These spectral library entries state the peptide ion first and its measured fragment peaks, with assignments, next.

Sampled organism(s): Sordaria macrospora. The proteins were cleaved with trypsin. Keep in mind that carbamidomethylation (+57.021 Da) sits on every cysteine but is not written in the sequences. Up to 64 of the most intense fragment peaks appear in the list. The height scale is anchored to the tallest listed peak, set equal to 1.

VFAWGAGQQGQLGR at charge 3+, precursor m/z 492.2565
> m/z=102.0541; y=0.035
> m/z=110.0712; y=0.067
> m/z=120.0807; y=0.595; ion=Imm-F
> m/z=129.1019; y=0.128
> m/z=130.0649; y=0.072
> m/z=132.0800; y=0.065
> m/z=136.0750; y=0.064
> m/z=158.0922; y=0.047; ion=y1-17
> m/z=159.0914; y=0.307; ion=Imm-W
> m/z=169.0609; y=0.075
> m/z=173.1280; y=0.054
> m/z=175.1190; y=0.111; ion=y1
> m/z=186.0869; y=0.324; ion=int. GQ
> m/z=187.0862; y=0.066
> m/z=198.0863; y=0.036
> m/z=199.1797; y=0.048
> m/z=203.1130; y=0.043
> m/z=213.0687; y=0.108
> m/z=219.1487; y=0.529; ion=a2
> m/z=230.1284; y=0.105
> m/z=231.1698; y=0.042
> m/z=232.1399; y=0.317; ion=y2
> m/z=234.1442; y=0.068
> m/z=240.0964; y=0.038
> m/z=241.0640; y=0.081
> m/z=244.1075; y=0.066; ion=int. WG
> m/z=247.1427; y=0.357; ion=b2
> m/z=257.1229; y=0.178; ion=int. QQ
> m/z=262.1182; y=0.225
> m/z=297.1183; y=0.143
> m/z=314.1448; y=0.083; ion=int. GQQ
> m/z=318.1800; y=0.162; ion=b3
> m/z=320.6784; y=0.125
> m/z=328.1953; y=0.039; ion=y3-17
> m/z=345.2231; y=0.281; ion=y3
> m/z=371.2043; y=0.062
> m/z=386.1801; y=0.054; ion=int. AWGA
> m/z=429.2196; y=0.039
> m/z=446.2370; y=0.046
> m/z=456.2565; y=0.045; ion=y4-17
> m/z=462.2130; y=0.052; ion=int. FAWG
> m/z=473.2818; y=0.150; ion=y4
> m/z=483.1989; y=0.049
> m/z=504.2592; y=0.041; ion=b4
> m/z=513.2753; y=0.073; ion=y5-17
> m/z=515.2377; y=0.121
> m/z=516.2603; y=0.045
> m/z=530.3034; y=1.000; ion=y5
> m/z=533.2632; y=0.054
> m/z=561.2805; y=0.073; ion=b5
> m/z=587.2941; y=0.037
> m/z=614.3074; y=0.084; ion=b6-18
> m/z=629.2809; y=0.157
> m/z=632.3161; y=0.062; ion=b6
> m/z=640.3475; y=0.043
> m/z=641.3342; y=0.262; ion=y6-17
> m/z=658.3625; y=0.506; ion=y6
> m/z=722.4110; y=0.047
> m/z=725.3295; y=0.036
> m/z=826.4103; y=0.125; ion=y8-17
> m/z=843.4413; y=0.189; ion=y8
> m/z=914.4723; y=0.054; ion=y9
> m/z=954.4681; y=0.086; ion=y10-17
> m/z=971.4982; y=0.405; ion=y10
Match confidence: confident